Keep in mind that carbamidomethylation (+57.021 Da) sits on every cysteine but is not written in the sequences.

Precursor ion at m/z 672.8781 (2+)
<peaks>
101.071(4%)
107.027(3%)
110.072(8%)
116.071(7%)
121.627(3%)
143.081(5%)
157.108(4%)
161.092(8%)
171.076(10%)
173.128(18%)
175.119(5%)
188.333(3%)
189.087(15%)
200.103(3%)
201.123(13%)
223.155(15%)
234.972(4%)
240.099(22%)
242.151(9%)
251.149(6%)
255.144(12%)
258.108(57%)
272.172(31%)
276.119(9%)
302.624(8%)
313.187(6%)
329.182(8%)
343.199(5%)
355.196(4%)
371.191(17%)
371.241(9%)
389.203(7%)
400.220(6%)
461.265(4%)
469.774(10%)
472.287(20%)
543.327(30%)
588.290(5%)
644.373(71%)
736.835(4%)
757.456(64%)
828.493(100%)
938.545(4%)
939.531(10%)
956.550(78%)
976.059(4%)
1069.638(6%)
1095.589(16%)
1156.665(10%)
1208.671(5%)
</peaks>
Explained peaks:
y1 +R: 175.119
y2 +P: 272.172
y3 +V: 371.241
y4 +T: 472.287
y5 +A: 543.327
y6 +T: 644.373
y7 +L: 757.456
y8 +A: 828.493
y9 +Q: 956.550
y10 +L: 1069.638
y11 +S: 1156.665
b2 +ST: 189.087
b3 +S: 276.119
b4 +L: 389.203
y1-H2O: 157.108
y2-NH3: 255.144
y9-H2O: 938.545
y9-NH3: 939.531
y9-H2O^2: 469.774
b2-H2O: 171.076
b3-H2O: 258.108
b4-H2O: 371.191
a2: 161.092
internal-SL-CO: 173.128
internal-QA: 200.103
internal-SL: 201.123
internal-LQ: 242.151
internal-LQA: 313.187
internal-SLQ: 329.182
internal-SLQA: 400.220
immonium Q: 101.071
Suggested sequence: STSLQALTATVPR
Conf.: almost certain
Other candidates: none in contention
PTMs: none; Calculated mass: 1343.7409 Da; Precursor error: +0.6 ppm; Bond coverage: 11 of 12; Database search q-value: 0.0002; Protein: Nephrocystin 3-like N-terminal domain-containing protein (ASPBRDRAFT_211648, A0A1L9U3L0); Residues: 1626-1638; Species: Aspergillus brasiliensis; Measured neutral mass: 1343.742 Da; Residues whose order the peaks leave open: S1-T2

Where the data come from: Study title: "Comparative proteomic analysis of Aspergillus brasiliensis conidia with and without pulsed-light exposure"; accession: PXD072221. Sample: Aspergillus brasiliensis CBS 101740. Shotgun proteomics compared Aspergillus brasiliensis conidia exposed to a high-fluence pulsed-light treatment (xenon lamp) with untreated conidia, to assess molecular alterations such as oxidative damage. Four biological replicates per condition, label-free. Sample conditions: strain: CBS 101740; material: conidia; treatment: pulsed light; dose: 1.24 J/cm2. The protein sample was treated with trypsin for digestion. The instrument used was Q Exactive HF.